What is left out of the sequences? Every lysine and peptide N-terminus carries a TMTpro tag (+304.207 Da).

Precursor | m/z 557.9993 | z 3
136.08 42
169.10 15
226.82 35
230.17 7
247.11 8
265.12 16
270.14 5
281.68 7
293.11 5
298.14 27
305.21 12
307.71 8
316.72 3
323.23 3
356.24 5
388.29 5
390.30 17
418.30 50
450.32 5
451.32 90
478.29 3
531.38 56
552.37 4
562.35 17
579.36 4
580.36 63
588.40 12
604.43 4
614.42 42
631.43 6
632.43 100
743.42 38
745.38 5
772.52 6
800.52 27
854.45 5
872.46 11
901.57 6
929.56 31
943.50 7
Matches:
1. IITPAEYEK: very strong, 99%
Mods: only the fixed ones; Molecular formula: C65[13C]14H128N12[15N]4O22; Theoretical neutral mass: 1670.9740 Da; Precursor error: +1.2 ppm; Share of listed intensity explained: 86%; Source protein: 3-dehydroquinate synthase C-terminal domain-containing protein (Bd3496, Q6MHP4); Species: Bdellovibrio bacteriovorus; Measured neutral mass: 1670.976 Da; Order not shown by the fragments: none
Explained peaks: 136.08 = imm(Y) | 169.10 = internal PA | 265.12 = internal EY-CO | 270.14 = internal TPA | 281.68 = y2-H2O^2+ | 293.11 = internal EY | 298.14 = internal PAE | 305.21 = whole tag | 390.30 = a1 | 418.30 = b1 | 451.32 = y1 | 531.38 = b2 | 562.35 = y2-H2O | 580.36 = y2 | 604.43 = a3 | 614.42 = b3-H2O | 632.43 = b3 | 743.42 = y3 | 772.52 = a5 | 800.52 = b5 | 854.45 = y4-H2O | 872.46 = y4 | 901.57 = a6 | 929.56 = b6 | 943.50 = y5

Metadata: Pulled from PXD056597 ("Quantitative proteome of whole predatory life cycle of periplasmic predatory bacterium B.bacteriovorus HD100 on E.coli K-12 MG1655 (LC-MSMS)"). The sample was obtained from Bdellovibrio bacteriovorus HD100. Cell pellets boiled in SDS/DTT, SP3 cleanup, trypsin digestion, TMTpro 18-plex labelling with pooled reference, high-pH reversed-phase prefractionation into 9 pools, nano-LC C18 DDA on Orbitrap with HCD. Conditions of this sample: strain: HD100 and K-12 MG1655; material: cell pellet; genotype: wild type; medium: Ca/HEPES buffer. Enzyme: trypsin. Acquisition instrument: Orbitrap Fusion Lumos.